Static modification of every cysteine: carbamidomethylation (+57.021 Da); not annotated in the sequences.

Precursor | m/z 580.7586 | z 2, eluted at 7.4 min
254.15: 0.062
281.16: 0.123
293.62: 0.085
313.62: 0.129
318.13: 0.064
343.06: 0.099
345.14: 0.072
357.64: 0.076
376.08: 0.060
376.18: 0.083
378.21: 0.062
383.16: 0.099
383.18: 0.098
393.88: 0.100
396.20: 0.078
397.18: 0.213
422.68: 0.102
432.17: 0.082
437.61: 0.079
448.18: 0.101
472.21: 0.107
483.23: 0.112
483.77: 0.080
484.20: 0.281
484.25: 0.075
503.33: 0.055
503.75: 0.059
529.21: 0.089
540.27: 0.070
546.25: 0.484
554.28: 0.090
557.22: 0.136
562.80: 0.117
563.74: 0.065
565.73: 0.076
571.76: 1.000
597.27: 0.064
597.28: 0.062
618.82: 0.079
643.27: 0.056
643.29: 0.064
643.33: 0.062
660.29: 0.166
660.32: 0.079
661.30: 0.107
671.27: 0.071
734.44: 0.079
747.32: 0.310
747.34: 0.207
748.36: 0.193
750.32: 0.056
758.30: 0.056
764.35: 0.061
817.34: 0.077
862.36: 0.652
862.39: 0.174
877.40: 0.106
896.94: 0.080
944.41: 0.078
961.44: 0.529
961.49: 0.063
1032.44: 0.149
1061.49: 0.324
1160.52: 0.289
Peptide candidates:
#1 QAVDSNPNCR | very strong, 99%
Mods: only the fixed ones; Theoretical neutral mass: 1159.5040 Da; Bond coverage: 5 of 9; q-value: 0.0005; From protein: Peroxidase 45 (PER45, Q96522); Organism: Arabidopsis thaliana; Observed mass: 1159.503 Da
Peak labels:
m/z 571.76: p-H2O^2
m/z 862.36: y7
m/z 546.25: y4
m/z 747.32: y6
m/z 484.20: b5-NH3
m/z 397.18: b4-NH3
m/z 660.29: y5
m/z 1032.44: y9
m/z 281.16: b3-H2O
m/z 472.21: y8-H2O^2
m/z 422.68: y7-H2O^2
m/z 529.21: y4-NH3
m/z 432.17: y3-NH3
m/z 318.13: y2-NH3
m/z 597.27: b6-H2O
m/z 643.27: y5-NH3

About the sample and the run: Species of origin: Arabidopsis thaliana. Sample conditions: material: seedlings; time: 10 days; extract: anti-GFP immunoprecipitation. Enzymatic digestion was performed using trypsin. Instrument: timsTOF Pro (fragmentation by CID).